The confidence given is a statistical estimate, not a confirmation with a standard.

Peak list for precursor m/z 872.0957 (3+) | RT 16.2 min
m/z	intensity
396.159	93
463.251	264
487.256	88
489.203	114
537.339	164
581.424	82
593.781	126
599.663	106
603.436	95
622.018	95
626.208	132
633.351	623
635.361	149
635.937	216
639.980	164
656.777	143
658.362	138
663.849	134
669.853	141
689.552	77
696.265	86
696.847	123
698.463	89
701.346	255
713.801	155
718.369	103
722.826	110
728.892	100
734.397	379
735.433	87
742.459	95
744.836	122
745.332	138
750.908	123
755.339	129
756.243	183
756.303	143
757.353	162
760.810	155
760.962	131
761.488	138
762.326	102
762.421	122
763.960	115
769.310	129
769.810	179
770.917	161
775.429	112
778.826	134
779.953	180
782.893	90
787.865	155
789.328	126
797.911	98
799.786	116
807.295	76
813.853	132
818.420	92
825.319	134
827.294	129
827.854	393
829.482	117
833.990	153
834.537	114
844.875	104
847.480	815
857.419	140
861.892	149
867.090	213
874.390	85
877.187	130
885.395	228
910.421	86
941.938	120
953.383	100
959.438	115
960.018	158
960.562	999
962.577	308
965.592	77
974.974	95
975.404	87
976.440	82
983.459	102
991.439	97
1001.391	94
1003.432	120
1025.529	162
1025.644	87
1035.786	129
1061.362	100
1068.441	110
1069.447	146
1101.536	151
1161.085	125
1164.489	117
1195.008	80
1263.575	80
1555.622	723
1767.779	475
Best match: M[Oxidation]FTGNEEKNPFDEVIITGLGSATK
Reliability: highly likely, 90%
Next best: nothing close
Modified residues: oxidation on M1
Elemental formula: C114H180N28O40S
Precursor mass error: +0.8 ppm
Intensity explained: 39%
Bond coverage: 11 of 23
Source protein: DNA/RNA-binding protein Alba 3, putative (ALBA3, A0A0Y9YAR9)
Measured neutral mass: 2613.265 Da
Residues the ladder does not order: M1-T3, G4-E6, K8-P10, F11-D12, G18-L19, G20-K24
Ions assigned:
396.159  b3
463.251  y5
633.351  y7
696.265  b6
701.346  internal PFDEVI
713.801  b12²⁺
734.397  y8
769.310  b13-H2O²⁺
769.810  b13-NH3²⁺
807.295  b7-H2O
825.319  b7
827.854  b14²⁺
829.482  y9-H2O
847.480  y9
960.018  y18²⁺
960.562  y10
1101.536  y21-NH3²⁺
1164.489  b10
1555.622  b13
1767.779  b15

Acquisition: Enzyme: trypsin.